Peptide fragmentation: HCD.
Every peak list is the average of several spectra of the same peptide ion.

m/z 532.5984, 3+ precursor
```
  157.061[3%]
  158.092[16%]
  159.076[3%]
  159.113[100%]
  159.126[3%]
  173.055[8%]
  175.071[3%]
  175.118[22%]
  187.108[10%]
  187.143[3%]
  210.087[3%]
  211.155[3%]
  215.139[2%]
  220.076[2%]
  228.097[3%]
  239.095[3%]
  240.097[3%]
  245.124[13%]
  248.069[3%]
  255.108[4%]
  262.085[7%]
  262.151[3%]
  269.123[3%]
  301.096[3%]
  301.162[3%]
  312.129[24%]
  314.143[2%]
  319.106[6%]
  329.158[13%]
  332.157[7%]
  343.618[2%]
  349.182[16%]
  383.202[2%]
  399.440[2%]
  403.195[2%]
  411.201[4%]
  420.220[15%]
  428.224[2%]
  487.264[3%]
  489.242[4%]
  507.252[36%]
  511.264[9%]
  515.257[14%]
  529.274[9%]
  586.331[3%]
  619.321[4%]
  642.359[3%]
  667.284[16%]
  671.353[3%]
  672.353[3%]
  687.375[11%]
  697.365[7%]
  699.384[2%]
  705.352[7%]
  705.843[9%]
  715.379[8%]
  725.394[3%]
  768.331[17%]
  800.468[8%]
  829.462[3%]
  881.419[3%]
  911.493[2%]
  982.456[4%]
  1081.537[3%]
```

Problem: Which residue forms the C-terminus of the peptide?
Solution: R (arginine).

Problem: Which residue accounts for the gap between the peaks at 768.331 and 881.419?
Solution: Gap 113.088: leucine or isoleucine (L/I), residue mass 113.084.

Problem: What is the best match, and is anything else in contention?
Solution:
1) SVGDRVTITC[Carbamidomethyl]SASSR (prob. 99%)

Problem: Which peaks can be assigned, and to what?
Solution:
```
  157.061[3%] [SS-18 internal]
  158.092[16%] [y1-17]
  159.076[3%] [SA internal]
  159.113[100%] [a2]
  159.126[3%] [unassigned]
  173.055[8%] [GD internal]
  175.071[3%] [SS internal]
  175.118[22%] [y1]
  187.108[10%] [b2]
  187.143[3%] [TI-28 internal]
  210.087[3%] [unassigned]
  211.155[3%] [unassigned]
  215.139[2%] [TI internal]
  220.076[2%] [C[Carbamidomethyl]S-28 internal]
  228.097[3%] [unassigned]
  239.095[3%] [unassigned]
  240.097[3%] [unassigned]
  245.124[13%] [y2-17]
  248.069[3%] [C[Carbamidomethyl]S internal]
  255.108[4%] [unassigned]
  262.085[7%] [TC[Carbamidomethyl] internal]
  262.151[3%] [y2]
  269.123[3%] [unassigned]
  301.096[3%] [C[Carbamidomethyl]SA-18 internal]
  301.162[3%] [unassigned]
  312.129[24%] [unassigned]
  314.143[2%] [unassigned]
  319.106[6%] [C[Carbamidomethyl]SA internal]
  329.158[13%] [GDR internal]
  332.157[7%] [y3-17]
  343.618[2%] [unassigned]
  349.182[16%] [y3]
  383.202[2%] [unassigned]
  399.440[2%] [unassigned]
  403.195[2%] [y4-17]
  411.201[4%] [unassigned]
  420.220[15%] [y4]
  428.224[2%] [VGDR internal]
  487.264[3%] [a5]
  489.242[4%] [y5-18]
  507.252[36%] [y5]
  511.264[9%] [unassigned]
  515.257[14%] [b5]
  529.274[9%] [unassigned]
  586.331[3%] [unassigned]
  619.321[4%] [y11(2+)]
  642.359[3%] [unassigned]
  667.284[16%] [y6]
  671.353[3%] [unassigned]
  672.353[3%] [unassigned]
  687.375[11%] [a7]
  697.365[7%] [b7-18]
  699.384[2%] [unassigned]
  705.352[7%] [y13(2+)]
  705.843[9%] [y13(2+) M+1]
  715.379[8%] [b7]
  725.394[3%] [unassigned]
  768.331[17%] [y7]
  800.468[8%] [unassigned]
  829.462[3%] [unassigned]
  881.419[3%] [y8]
  911.493[2%] [b9-18]
  982.456[4%] [y9]
  1081.537[3%] [y10]
```

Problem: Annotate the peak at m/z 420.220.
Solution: The signal at m/z 420.220 is annotated y4: the last 4 residues (ASSR), charge 1+.

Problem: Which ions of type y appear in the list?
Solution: y1, y2, y3, y4, y5, y6, y7, y8, y9, y10, y11 and y13.